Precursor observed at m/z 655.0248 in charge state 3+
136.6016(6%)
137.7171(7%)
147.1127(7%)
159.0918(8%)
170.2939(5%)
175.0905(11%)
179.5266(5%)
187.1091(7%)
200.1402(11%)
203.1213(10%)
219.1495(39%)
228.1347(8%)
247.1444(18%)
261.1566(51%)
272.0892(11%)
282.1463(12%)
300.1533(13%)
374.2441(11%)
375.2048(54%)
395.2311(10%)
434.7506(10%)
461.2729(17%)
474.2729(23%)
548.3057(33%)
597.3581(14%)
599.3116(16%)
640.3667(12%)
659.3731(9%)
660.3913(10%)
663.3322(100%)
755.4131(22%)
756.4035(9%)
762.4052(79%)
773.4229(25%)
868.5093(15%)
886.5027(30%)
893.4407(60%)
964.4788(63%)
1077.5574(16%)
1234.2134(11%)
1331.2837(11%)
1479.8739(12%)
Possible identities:
1. FVQVPTTLLAMVDSSIGGK (0.99)
Modified residues: none
Calculated mass: 1962.0496 Da
Matched intensity: 76%
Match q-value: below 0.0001
Stretches of unproven order: F1-V2, P5-T7
Fragment matches:
136.6016(6%) = ?
137.7171(7%) = ?
147.1127(7%) = y1
159.0918(8%) = ?
170.2939(5%) = ?
175.0905(11%) = ?
179.5266(5%) = ?
187.1091(7%) = y2-NH3
200.1402(11%) = int. VQ-CO
203.1213(10%) = ?
219.1495(39%) = a2
228.1347(8%) = int. VQ
247.1444(18%) = b2
261.1566(51%) = y3
272.0892(11%) = ?
282.1463(12%) = ?
300.1533(13%) = ?
374.2441(11%) = y4
375.2048(54%) = b3
395.2311(10%) = ?
434.7506(10%) = ?
461.2729(17%) = y5
474.2729(23%) = b4
548.3057(33%) = y6
597.3581(14%) = int. PTTLLA
599.3116(16%) = ?
640.3667(12%) = ?
659.3731(9%) = ?
660.3913(10%) = ?
663.3322(100%) = y7
755.4131(22%) = b7-H2O
756.4035(9%) = ?
762.4052(79%) = y8
773.4229(25%) = b7
868.5093(15%) = ?
886.5027(30%) = b8
893.4407(60%) = y9
964.4788(63%) = y10
1077.5574(16%) = y11
1234.2134(11%) = ?
1331.2837(11%) = ?
1479.8739(12%) = ?

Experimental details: Organism: Fusarium graminearum. Digest: trypsin. Instrument = Q Exactive.